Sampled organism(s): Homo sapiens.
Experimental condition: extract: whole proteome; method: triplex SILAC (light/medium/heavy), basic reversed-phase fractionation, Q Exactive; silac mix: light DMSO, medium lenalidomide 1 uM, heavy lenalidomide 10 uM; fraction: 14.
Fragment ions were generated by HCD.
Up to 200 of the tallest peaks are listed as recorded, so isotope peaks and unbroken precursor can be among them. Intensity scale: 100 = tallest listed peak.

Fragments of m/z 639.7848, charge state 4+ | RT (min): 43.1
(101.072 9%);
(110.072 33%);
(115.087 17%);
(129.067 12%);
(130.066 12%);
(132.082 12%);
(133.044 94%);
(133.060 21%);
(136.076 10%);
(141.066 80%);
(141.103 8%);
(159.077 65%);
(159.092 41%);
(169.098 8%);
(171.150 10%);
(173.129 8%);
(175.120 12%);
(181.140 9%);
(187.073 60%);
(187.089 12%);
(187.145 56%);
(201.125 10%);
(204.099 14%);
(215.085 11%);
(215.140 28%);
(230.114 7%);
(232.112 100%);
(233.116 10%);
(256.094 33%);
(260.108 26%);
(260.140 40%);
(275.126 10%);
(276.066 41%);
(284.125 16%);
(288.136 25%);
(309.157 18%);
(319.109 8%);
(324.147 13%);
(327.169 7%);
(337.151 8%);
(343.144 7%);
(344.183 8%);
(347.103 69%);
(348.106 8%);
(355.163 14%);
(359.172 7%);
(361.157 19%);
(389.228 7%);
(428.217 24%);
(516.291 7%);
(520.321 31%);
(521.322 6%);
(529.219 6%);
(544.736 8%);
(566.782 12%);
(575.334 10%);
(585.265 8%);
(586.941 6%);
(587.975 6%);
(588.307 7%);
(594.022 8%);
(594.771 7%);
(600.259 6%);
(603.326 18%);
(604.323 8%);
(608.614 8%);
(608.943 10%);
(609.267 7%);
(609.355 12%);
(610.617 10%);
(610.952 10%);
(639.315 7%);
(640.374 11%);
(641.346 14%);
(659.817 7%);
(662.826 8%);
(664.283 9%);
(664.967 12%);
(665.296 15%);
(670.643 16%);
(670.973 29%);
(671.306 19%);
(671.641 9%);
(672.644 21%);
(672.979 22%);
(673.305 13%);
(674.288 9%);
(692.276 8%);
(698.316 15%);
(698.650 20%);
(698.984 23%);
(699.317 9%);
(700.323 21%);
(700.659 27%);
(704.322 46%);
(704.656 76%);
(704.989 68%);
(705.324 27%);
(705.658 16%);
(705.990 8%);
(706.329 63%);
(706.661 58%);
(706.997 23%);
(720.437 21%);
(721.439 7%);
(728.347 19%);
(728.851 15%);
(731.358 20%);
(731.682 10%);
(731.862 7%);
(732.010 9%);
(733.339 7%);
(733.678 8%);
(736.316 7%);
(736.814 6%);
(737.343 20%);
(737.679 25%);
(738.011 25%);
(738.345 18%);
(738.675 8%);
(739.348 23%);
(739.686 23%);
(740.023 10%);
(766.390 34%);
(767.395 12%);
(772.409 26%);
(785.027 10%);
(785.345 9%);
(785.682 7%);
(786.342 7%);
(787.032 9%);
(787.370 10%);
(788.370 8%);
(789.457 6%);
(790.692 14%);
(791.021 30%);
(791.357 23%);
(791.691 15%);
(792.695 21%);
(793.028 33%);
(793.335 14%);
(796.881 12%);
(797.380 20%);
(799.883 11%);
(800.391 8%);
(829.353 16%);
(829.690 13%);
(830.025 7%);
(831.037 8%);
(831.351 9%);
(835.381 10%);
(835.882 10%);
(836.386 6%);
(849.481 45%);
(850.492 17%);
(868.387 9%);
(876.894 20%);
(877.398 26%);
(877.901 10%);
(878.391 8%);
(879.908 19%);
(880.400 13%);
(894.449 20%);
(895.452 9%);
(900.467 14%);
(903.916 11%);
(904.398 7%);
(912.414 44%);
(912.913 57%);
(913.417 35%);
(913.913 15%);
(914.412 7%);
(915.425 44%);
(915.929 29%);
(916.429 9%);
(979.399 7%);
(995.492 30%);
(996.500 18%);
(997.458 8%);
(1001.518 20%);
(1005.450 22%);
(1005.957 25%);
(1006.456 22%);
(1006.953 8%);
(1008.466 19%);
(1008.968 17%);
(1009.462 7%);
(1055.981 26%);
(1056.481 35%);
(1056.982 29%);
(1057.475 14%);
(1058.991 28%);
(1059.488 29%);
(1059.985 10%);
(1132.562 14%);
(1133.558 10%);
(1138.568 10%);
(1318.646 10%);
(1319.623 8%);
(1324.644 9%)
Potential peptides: {"ADC(+57.02)VTWAC(+57.02)HHWHTQYSNNIR": 0.99}
Elemental formula: C110H154N36O32S2
Calculated monoisotopic mass: 2555.0971 Da
Bond coverage: 16 of 19
Order taken from the database: A1-D2, N17-I19
Fragment matches: imm(Q) = 101.072, imm(H) = 110.072, imm(C(cam)) = 133.044, imm(Y) = 136.076, a(2) = 159.077, imm(W) = 159.092, y(1) = 175.120, b(2) = 187.073, a(3) = 319.109, int(C(+57.02)VT-H2O) = 343.144, b(3) = 347.103, b(3) isotope = 348.106, int(TWA) = 359.172, int(C(+57.02)VT) = 361.157, y(4) = 516.291, b(5)-H2O = 529.219, y(9)++ = 566.782, y(5) = 603.326, y(14)+++ = 608.614, y(14)+++ isotope = 608.943, y(10)++ = 659.817, y(15)+++ = 670.643, y(15)+++ isotope = 670.973, y(15)+++ 2nd isotope = 671.306, y(15)+++ 3rd isotope = 671.641, y(16)+++ = 704.322, y(16)+++ isotope = 704.656, y(16)+++ 2nd isotope = 704.989, y(16)+++ 3rd isotope = 705.324, y(11)++ = 728.347, y(11)++ isotope = 728.851, y(17)+++ = 737.343, y(17)+++ isotope = 737.679, y(17)+++ 2nd isotope = 738.011, y(17)+++ 3rd isotope = 738.345, y(6) = 766.390, y(6) isotope = 767.395, y(18)+++ = 790.692, y(18)+++ isotope = 791.021, y(18)+++ 2nd isotope = 791.357, y(18)+++ 3rd isotope = 791.691, y(12)++ = 796.881, y(12)++ isotope = 797.380, y(13)-NH3++ = 868.387, y(13)++ = 876.894, y(13)++ isotope = 877.398, y(13)++ 2nd isotope = 877.901, y(7) = 894.449, y(7) isotope = 895.452, y(14)-NH3++ = 903.916, y(14)++ = 912.414, y(14)++ isotope = 912.913, y(14)++ 2nd isotope = 913.417, y(14)++ 3rd isotope = 913.913, y(8) = 995.492, y(8) isotope = 996.500, y(15)++ = 1005.450, y(15)++ isotope = 1005.957, y(15)++ 2nd isotope = 1006.456, y(15)++ 3rd isotope = 1006.953, y(16)++ = 1055.981, y(16)++ isotope = 1056.481, y(16)++ 2nd isotope = 1056.982, y(16)++ 3rd isotope = 1057.475, y(9) = 1132.562, y(9) isotope = 1133.558, y(10) = 1318.646